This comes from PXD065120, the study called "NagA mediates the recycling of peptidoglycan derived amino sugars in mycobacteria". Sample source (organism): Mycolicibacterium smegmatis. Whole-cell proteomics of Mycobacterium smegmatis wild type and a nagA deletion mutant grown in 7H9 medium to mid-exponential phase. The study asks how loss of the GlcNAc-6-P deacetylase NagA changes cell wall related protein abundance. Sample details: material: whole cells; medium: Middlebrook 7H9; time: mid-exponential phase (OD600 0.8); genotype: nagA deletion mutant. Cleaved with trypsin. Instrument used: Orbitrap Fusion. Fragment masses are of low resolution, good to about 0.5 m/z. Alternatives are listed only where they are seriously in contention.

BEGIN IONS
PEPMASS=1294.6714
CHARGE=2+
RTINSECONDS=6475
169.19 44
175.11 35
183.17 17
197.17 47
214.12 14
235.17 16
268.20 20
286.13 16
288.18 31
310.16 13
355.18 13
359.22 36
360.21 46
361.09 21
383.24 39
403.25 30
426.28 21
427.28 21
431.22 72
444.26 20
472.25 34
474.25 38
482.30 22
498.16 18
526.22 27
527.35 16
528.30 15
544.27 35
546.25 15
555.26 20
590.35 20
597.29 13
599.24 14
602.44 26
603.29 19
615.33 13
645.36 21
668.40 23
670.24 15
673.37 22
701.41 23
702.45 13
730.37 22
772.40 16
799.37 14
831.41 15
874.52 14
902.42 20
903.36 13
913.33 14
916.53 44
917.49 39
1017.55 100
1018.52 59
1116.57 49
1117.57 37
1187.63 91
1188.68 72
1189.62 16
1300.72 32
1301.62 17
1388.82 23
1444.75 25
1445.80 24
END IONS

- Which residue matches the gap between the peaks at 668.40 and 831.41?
  It works out to 163.01, which fits tyrosine (Y) (residue mass 163.06).

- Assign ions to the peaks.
  1017.55,y9+
1187.63,y11+
1188.68,y11+ iso1
1018.52,y9+ iso1
1116.57,y10+
916.53,y8+
474.25,y3+
1117.57,y10+ iso1
175.11,y1+
472.25,b5+
1300.72,y12+
288.18,y2+
602.44,y4+
1444.75,y14+
1445.80,y14+ iso1
701.41,y5+
668.40,b7+
444.26,a5+
902.42,b9+
268.20,b3-H2O+
1301.62,y12+ iso1
772.40,y6+
286.13,b3+
831.41,b8+
903.36,b9+ iso1
702.45,y5+ iso1

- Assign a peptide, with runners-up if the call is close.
  LGDDAPVYALEGSIAVTGSAVQWLR, firm

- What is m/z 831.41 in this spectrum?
  m/z 831.41 is b8+: the first 8 residues (LGDDAPVY), charge 1+.

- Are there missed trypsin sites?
  No missed sites.

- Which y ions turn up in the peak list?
  y1, y2, y3, y4, y5, y6, y8, y9, y10, y11, y12 and y14.

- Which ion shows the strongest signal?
  The ion observed at m/z 1017.55 is y9+. It represents the last 9 residues (TGSAVQWLR), charge 1+.